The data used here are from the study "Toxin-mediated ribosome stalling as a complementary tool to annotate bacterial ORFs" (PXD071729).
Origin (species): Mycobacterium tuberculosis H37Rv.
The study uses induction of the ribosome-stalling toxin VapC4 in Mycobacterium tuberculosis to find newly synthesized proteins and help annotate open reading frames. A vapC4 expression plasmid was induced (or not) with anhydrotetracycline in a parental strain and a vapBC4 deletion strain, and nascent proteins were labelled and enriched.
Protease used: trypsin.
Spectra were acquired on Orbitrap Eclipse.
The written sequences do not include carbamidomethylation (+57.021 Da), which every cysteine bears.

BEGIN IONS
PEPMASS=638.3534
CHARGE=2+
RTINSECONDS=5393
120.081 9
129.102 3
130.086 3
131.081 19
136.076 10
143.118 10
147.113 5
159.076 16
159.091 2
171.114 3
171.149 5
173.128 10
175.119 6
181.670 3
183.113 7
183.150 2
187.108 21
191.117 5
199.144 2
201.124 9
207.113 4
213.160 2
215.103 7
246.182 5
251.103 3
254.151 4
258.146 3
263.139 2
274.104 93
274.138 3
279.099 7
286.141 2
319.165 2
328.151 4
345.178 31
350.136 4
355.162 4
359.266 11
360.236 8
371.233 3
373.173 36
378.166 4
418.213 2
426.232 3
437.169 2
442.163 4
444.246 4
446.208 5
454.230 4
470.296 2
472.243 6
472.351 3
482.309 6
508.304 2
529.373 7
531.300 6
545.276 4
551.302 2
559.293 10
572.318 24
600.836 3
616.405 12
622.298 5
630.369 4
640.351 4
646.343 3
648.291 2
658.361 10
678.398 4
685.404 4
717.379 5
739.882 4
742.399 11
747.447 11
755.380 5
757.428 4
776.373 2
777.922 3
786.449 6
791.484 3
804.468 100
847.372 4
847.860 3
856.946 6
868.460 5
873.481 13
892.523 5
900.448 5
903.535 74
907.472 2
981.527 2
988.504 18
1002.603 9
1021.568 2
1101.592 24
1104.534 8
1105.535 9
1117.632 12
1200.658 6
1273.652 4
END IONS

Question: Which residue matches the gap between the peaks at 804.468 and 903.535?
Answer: The spacing comes out at 99.067. That corresponds to valine (V), residue mass 99.068.

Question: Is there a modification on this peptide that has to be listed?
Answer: The answer is no.

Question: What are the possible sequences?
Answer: SADVVGMSGLLVK (confident, 99%)

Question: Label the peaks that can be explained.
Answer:
y1-H2O+ 129.10
y1-NH3+ 130.09
a2+ 131.08
internal GL-CO 143.12
y1+ 147.11
b2+ 159.08
internal GL 171.11
internal VV-CO 171.15
internal DV-CO 187.11
internal VV 199.14
internal LV 213.16
internal DV 215.10
y2+ 246.18
internal SGL 258.15
b3+ 274.10
internal ADV 286.14
a4+ 345.18
b4-H2O+ 355.16
y3+ 359.27
internal SGLL 371.23
b4+ 373.17
a5+ 444.25
b5-H2O+ 454.23
b5+ 472.24
y4+ 472.35
y5+ 529.37
y6+ 616.41
y7+ 747.45
y8-H2O+ 786.45
y8+ 804.47
y9+ 903.54
y10+ 1002.60
y11+ 1117.63
Apparently also in the isolation window: ISAYDYVLDSTIPDKGR, charge 3, m/z 638.33; its peaks: y1+ 175.12, b2+ 201.12, y3+ 360.24, y5+ 572.32, y6+ 685.40, y8+ 873.48, y9+ 988.50, y10+ 1101.59, y11+ 1200.66